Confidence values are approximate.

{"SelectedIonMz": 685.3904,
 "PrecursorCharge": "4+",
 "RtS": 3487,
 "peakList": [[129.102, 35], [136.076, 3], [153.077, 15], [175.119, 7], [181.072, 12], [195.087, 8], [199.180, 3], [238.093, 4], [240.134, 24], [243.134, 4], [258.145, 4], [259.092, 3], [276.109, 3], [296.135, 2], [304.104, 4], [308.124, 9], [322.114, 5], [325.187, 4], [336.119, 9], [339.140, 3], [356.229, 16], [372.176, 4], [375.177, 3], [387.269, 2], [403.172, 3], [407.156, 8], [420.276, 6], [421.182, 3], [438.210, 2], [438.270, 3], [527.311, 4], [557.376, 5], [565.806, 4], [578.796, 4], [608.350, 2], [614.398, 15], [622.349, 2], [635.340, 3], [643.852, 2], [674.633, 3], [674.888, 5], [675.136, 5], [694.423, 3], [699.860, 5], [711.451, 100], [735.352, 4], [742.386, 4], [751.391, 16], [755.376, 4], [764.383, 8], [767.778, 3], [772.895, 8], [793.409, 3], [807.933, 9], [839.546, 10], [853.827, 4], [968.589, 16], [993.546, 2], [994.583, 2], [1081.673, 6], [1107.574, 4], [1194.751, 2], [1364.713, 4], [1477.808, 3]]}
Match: (+43.01)-HGTVASRPPVQIEELIEKPGGIIVR
Conf.: secure
Not ruled out: none
Modifications: carbamylation on the N-terminus | Molecular formula: C121H204N36O36 | Explained intensity: 63% | Bond coverage: 14 of 24 | Protein: Cytokine receptor-like factor 3 (CRLF3, Q8IUI8) | Protein's organism: Homo sapiens
Marked peaks: {"175.119": "y1+", "387.269": "y3+", "557.376": "y5+", "614.398": "y6+", "711.451": "y7+", "356.229": "y7++", "839.546": "y8+", "420.276": "y8++", "968.589": "y9+", "1081.673": "y10+", "1194.751": "y11+", "767.778": "y21+++", "181.072": "b1+", "238.093": "b2+", "339.140": "b3+", "438.210": "b4+", "643.852": "b12++", "772.895": "b14++", "694.423": "y7-NH3+", "735.352": "b7-NH3+", "578.796": "b11-NH3++", "635.340": "b12-NH3++", "699.860": "b13-NH3++", "764.383": "b14-NH3++", "153.077": "a1+", "240.134": "EK-H2O internal", "243.134": "IE internal", "258.145": "EK internal", "259.092": "EE internal", "325.187": "PVQ internal", "372.176": "IEE internal", "438.270": "PVQI internal"}

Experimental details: Organism(s): Homo sapiens. Sample details: clinical group: histologically normal; time: adult; material: monocytes; extract: basic reversed-phase peptide fractionation; method: basic reversed-phase fractionation, LTQ Orbitrap Elite; fraction: 18. The enzyme used for digestion was trypsin. Fragment ions were generated by HCD.